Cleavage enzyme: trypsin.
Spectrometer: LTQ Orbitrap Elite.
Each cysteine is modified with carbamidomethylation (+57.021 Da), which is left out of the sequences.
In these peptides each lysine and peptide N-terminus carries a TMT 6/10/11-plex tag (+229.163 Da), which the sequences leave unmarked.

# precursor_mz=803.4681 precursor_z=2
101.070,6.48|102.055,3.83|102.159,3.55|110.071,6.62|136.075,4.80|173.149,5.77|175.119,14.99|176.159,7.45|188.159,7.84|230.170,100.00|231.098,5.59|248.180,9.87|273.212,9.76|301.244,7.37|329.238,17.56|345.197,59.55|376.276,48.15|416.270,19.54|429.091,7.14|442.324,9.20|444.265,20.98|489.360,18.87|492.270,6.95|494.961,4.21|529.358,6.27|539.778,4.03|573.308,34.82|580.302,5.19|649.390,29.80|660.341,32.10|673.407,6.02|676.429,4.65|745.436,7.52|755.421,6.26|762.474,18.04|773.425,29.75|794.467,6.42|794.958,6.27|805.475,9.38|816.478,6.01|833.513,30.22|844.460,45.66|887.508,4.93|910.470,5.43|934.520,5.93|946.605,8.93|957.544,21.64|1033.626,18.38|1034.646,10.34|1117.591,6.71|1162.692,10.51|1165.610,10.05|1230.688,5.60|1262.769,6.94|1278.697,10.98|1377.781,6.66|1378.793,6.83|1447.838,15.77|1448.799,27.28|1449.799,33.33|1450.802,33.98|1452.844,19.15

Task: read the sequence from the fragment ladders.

A precursor at m/z 803.4681 with charge 2+ means a neutral mass of 1604.922 Da.

y series read C-terminus first; origin at water plus a proton (19.018):
y1 376.276: +357.258 = K(+229.16)
y2 489.360: +113.084 = L/I
y3 649.390: +160.030 = C(+57.02)
y4 762.474: +113.084 = L/I
y5 833.513: +71.039 = A
y6 946.605: +113.092 = L/I
y7 1033.626: +87.021 = S
From the final y ion to the whole peptide (MH+): 572.30 = an unassigned stretch

b series, read from the N-terminus, beginning at a proton (1.007):
b1 345.197: +344.190 = D with the terminal +229.16
b2 444.265: +99.068 = V
b3 573.308: +129.043 = E
b4 660.341: +87.033 = S
b5 773.425: +113.084 = L/I
b6 844.460: +71.035 = A
b7 957.544: +113.084 = L/I
From the end of the b ladder to the whole peptide (MH+, less water): 630.37 = an unassigned stretch

Peptide matched to the spectrum: DVESLALCLK, computed mass 1604.921 Da. The steps do not tell L from I, so the letters chosen there are not shown by the ladders.

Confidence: confident
Assignments: 376.276 (y1 +K), 489.360 (y2 +L), 649.390 (y3 +C), 762.474 (y4 +L), 833.513 (y5 +A), 946.605 (y6 +L), 1033.626 (y7 +S), 345.197 (b1 +D), 444.265 (b2 +V), 573.308 (b3 +E), 660.341 (b4 +S), 773.425 (b5 +L), 844.460 (b6 +A), 957.544 (b7 +L), 816.478 (y5-NH3), 755.421 (b5-H2O), 416.270 (a2), 794.467 (p-H2O^2), 794.958 (p-NH3^2), 102.055 (Imm-E), 230.170 (intact tag)